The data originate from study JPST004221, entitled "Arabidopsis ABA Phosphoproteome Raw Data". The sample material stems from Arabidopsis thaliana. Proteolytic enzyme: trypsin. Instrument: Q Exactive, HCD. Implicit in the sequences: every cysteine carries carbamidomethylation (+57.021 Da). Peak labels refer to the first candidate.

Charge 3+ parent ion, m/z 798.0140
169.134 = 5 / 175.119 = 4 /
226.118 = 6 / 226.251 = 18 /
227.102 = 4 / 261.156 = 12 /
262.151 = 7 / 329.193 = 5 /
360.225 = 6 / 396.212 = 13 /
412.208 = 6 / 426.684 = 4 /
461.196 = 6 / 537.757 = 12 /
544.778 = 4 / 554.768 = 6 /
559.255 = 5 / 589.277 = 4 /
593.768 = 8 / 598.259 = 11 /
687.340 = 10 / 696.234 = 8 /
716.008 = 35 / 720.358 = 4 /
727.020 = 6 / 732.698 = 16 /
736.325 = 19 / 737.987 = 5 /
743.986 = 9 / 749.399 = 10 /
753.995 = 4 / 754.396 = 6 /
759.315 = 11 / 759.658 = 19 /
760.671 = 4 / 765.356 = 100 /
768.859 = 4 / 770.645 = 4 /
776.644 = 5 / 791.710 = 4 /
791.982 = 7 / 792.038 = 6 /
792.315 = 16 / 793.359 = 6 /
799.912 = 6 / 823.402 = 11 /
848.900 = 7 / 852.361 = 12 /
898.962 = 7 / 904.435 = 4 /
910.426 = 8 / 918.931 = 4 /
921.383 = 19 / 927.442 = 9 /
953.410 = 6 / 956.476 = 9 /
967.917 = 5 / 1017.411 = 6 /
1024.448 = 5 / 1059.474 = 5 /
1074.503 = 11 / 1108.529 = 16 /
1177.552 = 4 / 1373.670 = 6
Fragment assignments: 261.156 is y2, 360.225 is y3, 823.402 is y7, 910.426 is y8, 1108.529 is y10, 554.768 is y10^2+, 736.325 is y13^2+, 848.900 is y15^2+, 696.234 is b5, 921.383 is b7, 461.196 is b7^2+, 559.255 is b9^2+, 1177.552 is y11-98, 589.277 is y11-98^2+, 1373.670 is y13-98, 687.340 is y13-98^2+, 799.912 is y15-98^2+, 598.259 is b5-98, 593.768 is b10-98^2+, 793.359 is b14-98^2+, 967.917 is b17-98^2+, 765.356 is parent-98^3+
Call: DEQRS[+79.9663]PKPVS[+79.9663]PTSNFSDVNK
Conf.: high
Alternative assignments: none found
Molecular formula: C94H152N28O41P2
Explained intensity: 46%
Bond coverage: 8 of 19
Measured neutral mass: 2391.020 Da